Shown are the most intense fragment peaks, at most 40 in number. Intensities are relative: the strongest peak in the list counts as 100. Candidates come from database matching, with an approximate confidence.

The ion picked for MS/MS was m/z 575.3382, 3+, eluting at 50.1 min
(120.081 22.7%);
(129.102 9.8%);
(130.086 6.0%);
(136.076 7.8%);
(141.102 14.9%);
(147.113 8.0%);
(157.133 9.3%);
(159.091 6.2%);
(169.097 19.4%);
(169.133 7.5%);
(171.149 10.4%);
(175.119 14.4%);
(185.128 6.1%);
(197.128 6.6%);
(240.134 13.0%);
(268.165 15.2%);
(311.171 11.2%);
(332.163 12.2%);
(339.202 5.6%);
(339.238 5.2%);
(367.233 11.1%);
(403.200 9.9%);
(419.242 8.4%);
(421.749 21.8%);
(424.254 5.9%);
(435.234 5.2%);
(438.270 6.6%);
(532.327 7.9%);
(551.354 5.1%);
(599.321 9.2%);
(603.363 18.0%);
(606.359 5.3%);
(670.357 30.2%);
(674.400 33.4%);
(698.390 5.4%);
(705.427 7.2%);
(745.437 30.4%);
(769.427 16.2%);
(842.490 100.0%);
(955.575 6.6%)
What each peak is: 175.119 y1 +R | 419.242 y3 +LM | 532.327 y4 +L | 603.363 y5 +A | 674.400 y6 +A | 745.437 y7 +A | 842.490 y8 +P | 421.749 y8^2 | 955.575 y9 +L | 185.128 b2 +AL | 332.163 b3 +M[+15.9949] | 403.200 b4 +A | 599.321 b6 +PV | 670.357 b7 +A | 769.427 b8 +V | 268.165 b3-64 | 339.202 b4-64 | 606.359 b7-64 | 705.427 b8-64 | 157.133 a2 | 141.102 int. AP-28 | 169.097 int. AP | 169.133 int. PV-28 | 197.128 int. PV | 240.134 int. PAA | 311.171 int. PAAA | 367.233 int. PVAV | 424.254 int. PAAAL
Likeliest peptide: ALM[+15.9949]APVAVLPAAALLMR (almost certain)
Modified residues: oxidation on M3; Elemental formula: C78H138N20O19S2; Monoisotopic mass: 1722.9889 Da; Bonds covered: 13 of 16; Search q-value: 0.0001; Taxon: Tepidanaerobacter acetatoxydans; Residues the ladder does not order: A1-L2, P5-V6, L15-M16

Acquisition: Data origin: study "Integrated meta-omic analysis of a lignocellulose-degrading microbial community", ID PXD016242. Sample conditions: organism: SEM1b microbial consortium (Ruminiclostridium thermocellum, Coprothermobacter proteolyticus, Methanothermobacter thermautotrophicus and others); material: cells from culture; medium: spruce cellulose medium; time: 18 h. The digest was prepared with trypsin. Instrument: Q Exactive (fragmentation by HCD).